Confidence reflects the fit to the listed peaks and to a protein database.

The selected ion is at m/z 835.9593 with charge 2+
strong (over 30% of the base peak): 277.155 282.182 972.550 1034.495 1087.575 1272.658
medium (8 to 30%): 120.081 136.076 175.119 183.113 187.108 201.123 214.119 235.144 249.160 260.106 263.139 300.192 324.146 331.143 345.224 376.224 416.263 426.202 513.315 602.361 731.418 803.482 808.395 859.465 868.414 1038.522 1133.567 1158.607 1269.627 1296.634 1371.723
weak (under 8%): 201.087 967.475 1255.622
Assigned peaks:
175.119 → y1 +R
345.224 → y3 +GL
416.263 → y4 +A
602.361 → y6 +SV
859.465 → y8 +QE
972.550 → y9 +L
1087.575 → y10 +D
1158.607 → y11 +A
1272.658 → y12 +N
1371.723 → y13 +V
201.123 → b2 +IS
300.192 → b3 +V
1255.622 → y12-NH3
183.113 → b2-H2O
282.182 → b3-H2O
187.108 → int(SV)
214.119 → int(VN)
Match: ISVVNADLQESVAGLR, 0.99
Mods: none; Elemental formula: C71H123N21O25; Theoretical neutral mass: 1669.8999 Da; Precursor mass error: +2.5 ppm; Matched intensity: 48%; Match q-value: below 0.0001; Species: Streptomyces peucetius; Order taken from the database: I1-S2, Q9-E10, S11-V12, G14-L15
Likely also present: YLVYVPEGSMTGISR [z=2] - b2 277.155, b3 376.224, y8 808.395, y10 1034.495, y11 1133.567, y12 1296.634

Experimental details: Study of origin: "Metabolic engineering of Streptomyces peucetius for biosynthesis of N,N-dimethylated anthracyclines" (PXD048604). Material from Streptomyces peucetius subsp. caesius was analysed. Digestion: trypsin. Instrument = Q Exactive HF; fragmentation = HCD.